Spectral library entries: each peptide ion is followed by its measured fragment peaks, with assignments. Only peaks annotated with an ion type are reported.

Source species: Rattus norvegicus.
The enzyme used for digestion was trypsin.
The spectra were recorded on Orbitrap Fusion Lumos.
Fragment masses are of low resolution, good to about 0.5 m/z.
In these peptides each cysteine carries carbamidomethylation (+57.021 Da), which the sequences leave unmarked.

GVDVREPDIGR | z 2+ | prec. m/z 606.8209
345.28: 57.7 <y3>
471.39: 100.0 <y8(2+)>
557.40: 16.9 <y5>
558.51: 8.4 <y5 13C>
597.53: 59.4 <parent-H2O(2+)>
656.42: 10.4 <b6>
686.46: 5.6 <y6>
842.34: 6.4 <y7>
868.50: 58.3 <b8>
869.53: 20.3 <b8 13C>
Certainty: firm